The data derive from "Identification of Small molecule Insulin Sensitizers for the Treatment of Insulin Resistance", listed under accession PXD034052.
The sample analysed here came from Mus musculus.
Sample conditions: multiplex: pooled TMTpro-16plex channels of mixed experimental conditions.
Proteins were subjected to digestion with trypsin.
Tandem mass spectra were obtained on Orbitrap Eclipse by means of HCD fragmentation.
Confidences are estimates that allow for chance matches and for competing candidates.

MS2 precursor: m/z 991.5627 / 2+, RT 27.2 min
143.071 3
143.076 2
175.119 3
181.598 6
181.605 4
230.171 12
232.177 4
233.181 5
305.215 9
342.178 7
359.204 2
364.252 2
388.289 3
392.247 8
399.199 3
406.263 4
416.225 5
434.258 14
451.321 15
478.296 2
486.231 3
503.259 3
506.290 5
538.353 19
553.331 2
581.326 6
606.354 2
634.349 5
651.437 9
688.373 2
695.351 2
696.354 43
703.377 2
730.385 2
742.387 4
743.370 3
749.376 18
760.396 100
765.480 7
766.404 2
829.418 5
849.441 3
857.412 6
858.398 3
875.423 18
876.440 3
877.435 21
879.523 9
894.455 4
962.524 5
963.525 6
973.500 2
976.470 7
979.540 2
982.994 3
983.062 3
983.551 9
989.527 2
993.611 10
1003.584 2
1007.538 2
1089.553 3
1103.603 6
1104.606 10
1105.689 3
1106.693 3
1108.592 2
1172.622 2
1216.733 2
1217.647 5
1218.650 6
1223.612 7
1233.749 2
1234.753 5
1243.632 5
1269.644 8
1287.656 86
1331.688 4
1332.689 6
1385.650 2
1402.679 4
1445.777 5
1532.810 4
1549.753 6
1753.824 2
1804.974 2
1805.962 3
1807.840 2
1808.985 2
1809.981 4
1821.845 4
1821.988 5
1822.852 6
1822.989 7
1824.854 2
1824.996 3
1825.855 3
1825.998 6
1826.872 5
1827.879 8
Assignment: [TMTpro]-SNQDQILNNLSK[TMTpro]
Confidence in the match: very high, 99%
Modifications: a TMTpro tag on the N-terminus and a TMTpro tag on K12; Formula: C72[13C]14H146N20[15N]4O28; Calculated monoisotopic mass: 1981.1089 Da; Matched intensity: 25%; Bond coverage: 10 of 11; From protein: Procollagen C-endopeptidase enhancer 1 (Pcolce, Q61398); Protein positions: 446-457; Precursor neutral mass: 1981.111 Da; Order not fixed by the main ion series: none
Peak identities:
  305.215 whole tag
  342.178 int. LNN
  364.252 a1
  392.247 b1
  451.321 y1
  478.296 a2
  506.290 b2
  538.353 y2
  606.354 a3
  634.349 b3
  651.437 y3
  749.376 b4
  765.480 y4
  849.441 a5
  877.435 b5
  879.523 y5
  973.500 b6-NH3
  1103.603 b7
  1105.689 y7
  1106.693 y7 iso1
  1216.733 y8-NH3
  1217.647 b8
  1218.650 b8 iso1
  1233.749 y8
  1331.688 b9
  1332.689 b9 iso1
Another precursor seems to contribute: [TMTpro]-EFDPTITDGSLSGPSR, charge 2, m/z 992.01; its peaks: y1 175.119, y3 359.204, y4 416.225, y5 503.259, b2 581.326, b3 696.354, y7 703.377, y8 760.396, y9 875.423, b5 894.455, y10 976.470, b6 1007.538, y11 1089.553, b7 1108.592, b8 1223.612, y13 1287.656, y14 1402.679, y15 1549.753